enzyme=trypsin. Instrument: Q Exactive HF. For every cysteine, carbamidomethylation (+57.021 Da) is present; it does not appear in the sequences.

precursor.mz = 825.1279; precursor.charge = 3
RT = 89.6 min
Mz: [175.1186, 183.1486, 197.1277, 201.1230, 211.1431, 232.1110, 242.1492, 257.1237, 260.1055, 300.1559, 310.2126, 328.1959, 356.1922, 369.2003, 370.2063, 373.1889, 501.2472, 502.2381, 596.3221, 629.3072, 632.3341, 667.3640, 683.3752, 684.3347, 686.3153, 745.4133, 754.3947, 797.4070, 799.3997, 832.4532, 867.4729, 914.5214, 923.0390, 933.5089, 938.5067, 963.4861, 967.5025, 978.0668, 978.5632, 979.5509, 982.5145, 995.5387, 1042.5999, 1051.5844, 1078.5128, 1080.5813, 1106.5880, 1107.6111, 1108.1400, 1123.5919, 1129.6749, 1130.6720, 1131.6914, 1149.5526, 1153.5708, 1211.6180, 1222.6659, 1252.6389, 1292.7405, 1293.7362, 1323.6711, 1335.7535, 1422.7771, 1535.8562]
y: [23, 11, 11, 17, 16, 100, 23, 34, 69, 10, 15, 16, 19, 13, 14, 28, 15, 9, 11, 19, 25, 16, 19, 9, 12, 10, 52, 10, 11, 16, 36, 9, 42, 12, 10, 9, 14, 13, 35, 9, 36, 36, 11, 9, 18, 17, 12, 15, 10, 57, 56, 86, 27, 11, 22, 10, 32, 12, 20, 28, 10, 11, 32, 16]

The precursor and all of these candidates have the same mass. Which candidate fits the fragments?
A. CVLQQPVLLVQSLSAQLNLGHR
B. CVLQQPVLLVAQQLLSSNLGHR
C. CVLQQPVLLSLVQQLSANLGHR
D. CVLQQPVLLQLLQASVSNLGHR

Answer: C, CVLQQPVLLSLVQQLSANLGHR. Per candidate, the matched b and y ions number 13 for A, 12 for B, 19 for C and 13 for D.

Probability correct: 99%
Fragment annotation:
y1	175.1186
int. PV	197.1277
int. LS	201.1230
a2	232.1110
int. LQ	242.1492
int. QQ	257.1237
b2	260.1055
int. PVL	310.2126
int. VQQ	356.1922
y3	369.2003
int. LQQ	370.2063
b3	373.1889
b4	501.2472
y5	596.3221
b5	629.3072
y6	667.3640
y7	754.3947
y8	867.4729
y17-NH3++	914.5214
y17++	923.0390
b8	938.5067
y18-H2O++	978.0668
y18-NH3++	978.5632
y9	995.5387
y19-NH3++	1042.5999
b9	1051.5844
y10-NH3	1106.5880
y10	1123.5919
y11	1222.6659
y12	1335.7535
y13	1422.7771
y14	1535.8562
Probable second peptide in the scan: LIAEHQAVAFMLADMSIGVETAR, 3+, precursor 825.09. Ions: y6 632.3341, y7 745.4133, y8 832.4532, b9 933.5089, y9 963.4861, y10 1078.5128, b10 1080.5813, y11 1149.5526, b11 1211.6180